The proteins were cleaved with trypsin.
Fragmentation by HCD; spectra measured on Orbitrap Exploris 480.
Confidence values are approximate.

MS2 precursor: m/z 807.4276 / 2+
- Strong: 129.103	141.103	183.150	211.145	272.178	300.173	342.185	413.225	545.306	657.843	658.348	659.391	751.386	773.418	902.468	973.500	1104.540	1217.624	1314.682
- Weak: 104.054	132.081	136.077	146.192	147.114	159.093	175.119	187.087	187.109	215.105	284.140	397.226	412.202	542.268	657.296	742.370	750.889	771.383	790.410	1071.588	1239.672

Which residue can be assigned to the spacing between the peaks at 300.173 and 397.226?
The gap equals 97.053 and corresponds to proline (P), which has a residue mass of 97.053.

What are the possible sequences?
1. IWPLMAEDLPATTR [secure]

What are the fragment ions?
175.119 is y1 | 545.306 is y5 | 773.418 is y7 | 902.468 is y8 | 973.500 is y9 | 1104.540 is y10 | 1217.624 is y11 | 1314.682 is y12 | 657.843 is y12²⁺ | 750.889 is y13²⁺ | 300.173 is b2 | 397.226 is b3 | 742.370 is y13-NH3²⁺ | 272.178 is a2 | 183.150 is internal PL-CO | 211.145 is internal PL | 284.140 is internal WP | 342.185 is internal PLM | 413.225 is internal PLMA | 542.268 is internal PLMAE | 657.296 is internal PLMAED | 104.054 is imm M | 159.093 is imm W | 658.348 is y12²⁺ 13C

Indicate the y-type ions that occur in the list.
y1, y5, y7, y8, y9, y10, y11, y12 and y13.

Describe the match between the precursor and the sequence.
With a calculated m/z of 807.4214, the error comes to +7.6 ppm.